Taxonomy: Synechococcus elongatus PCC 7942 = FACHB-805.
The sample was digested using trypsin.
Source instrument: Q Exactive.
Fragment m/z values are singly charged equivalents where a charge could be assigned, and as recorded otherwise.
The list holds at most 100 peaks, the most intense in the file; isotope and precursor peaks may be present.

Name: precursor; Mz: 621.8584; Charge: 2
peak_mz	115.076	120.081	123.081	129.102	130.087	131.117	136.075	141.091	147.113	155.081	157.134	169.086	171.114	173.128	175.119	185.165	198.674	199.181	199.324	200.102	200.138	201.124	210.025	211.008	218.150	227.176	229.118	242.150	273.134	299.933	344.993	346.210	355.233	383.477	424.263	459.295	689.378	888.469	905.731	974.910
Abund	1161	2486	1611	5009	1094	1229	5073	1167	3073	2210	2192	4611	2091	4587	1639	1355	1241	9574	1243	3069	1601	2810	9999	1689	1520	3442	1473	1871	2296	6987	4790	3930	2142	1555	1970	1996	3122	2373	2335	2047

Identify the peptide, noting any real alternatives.
  LLQAQTEIGAAK	0.99

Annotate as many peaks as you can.
129.102 → y1-H2O
130.087 → y1-NH3
147.113 → y1
199.181 → a2
200.102 → int GAA
200.138 → y2-H2O
201.124 → y2-NH3
218.150 → y2
227.176 → b2
242.150 → int IGA
346.210 → y4
355.233 → b3
459.295 → y5
689.378 → y7
888.469 → y9

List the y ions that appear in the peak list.
y1, y2, y4, y5, y7 and y9.

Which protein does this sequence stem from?
Guanylate kinase (gmk, Q8KPQ7), residues 148 to 159 (not unique: other genes encoding it, 1).